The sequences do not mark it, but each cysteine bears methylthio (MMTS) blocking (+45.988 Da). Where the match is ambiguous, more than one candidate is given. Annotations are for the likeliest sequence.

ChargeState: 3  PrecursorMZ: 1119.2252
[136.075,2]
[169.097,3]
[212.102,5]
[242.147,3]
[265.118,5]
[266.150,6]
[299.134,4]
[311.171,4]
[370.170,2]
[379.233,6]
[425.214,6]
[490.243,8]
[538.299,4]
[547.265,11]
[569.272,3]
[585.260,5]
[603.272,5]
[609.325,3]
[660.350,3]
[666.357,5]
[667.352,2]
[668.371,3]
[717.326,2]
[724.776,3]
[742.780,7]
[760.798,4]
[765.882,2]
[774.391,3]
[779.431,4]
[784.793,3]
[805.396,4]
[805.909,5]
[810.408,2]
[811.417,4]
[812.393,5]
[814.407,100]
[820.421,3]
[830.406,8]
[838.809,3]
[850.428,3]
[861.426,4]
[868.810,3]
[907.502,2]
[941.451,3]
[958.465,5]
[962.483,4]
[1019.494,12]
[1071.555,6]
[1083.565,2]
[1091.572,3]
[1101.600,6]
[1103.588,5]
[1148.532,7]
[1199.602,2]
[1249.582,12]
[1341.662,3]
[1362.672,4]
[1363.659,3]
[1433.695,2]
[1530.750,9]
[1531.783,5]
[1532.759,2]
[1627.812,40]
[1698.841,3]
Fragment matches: {"y4": 490.243, "y5 +G": 547.265, "y6 +L": 660.350, "y7 +N": 774.391, "y8 +S": 861.426, "y9 +T": 962.483, "y10 +G": 1019.494, "y11 +E": 1148.532, "y12 +T": 1249.582, "y13 +L": 1362.672, "y14 +A": 1433.695, "y15 +P": 1530.750, "y15 2+": 765.882, "y16 +P": 1627.812, "y16 2+": 814.407, "y17 +A": 1698.841, "b5": 603.272, "b6 +N": 717.326, "b7 +I": 830.406, "b8 +Q": 958.465, "b9 +I": 1071.555, "b10 +Q": 1199.602, "b12 +AA": 1341.662, "y16-H2O 2+": 805.396, "b5-H2O": 585.260, "b7-H2O": 812.393, "a2": 265.118, "AP internal": 169.097, "PN internal": 212.102, "APP internal": 266.150, "PNV internal": 311.171, "PPAL internal": 379.233, "PNVN internal": 425.214, "PNVNI internal": 538.299, "PPALTE internal": 609.325, "PNVNIQ internal": 666.357, "Imm-Y": 136.075}
Peptide: EYPNVNIQIQAAGSATAPPALTEGTSNLGPMSR
ID confidence: high
Modified residues: none | Molecular formula: C143H231N41O50S | Monoisotopic mass: 3354.6514 Da | Precursor mass error: +0.7 ppm | Intensity explained: 78% | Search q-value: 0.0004 | Stretches of unproven order: E1-V5, G13-T16, P30-R33

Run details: enzyme=trypsin. These are HCD spectra acquired on Orbitrap Exploris 480.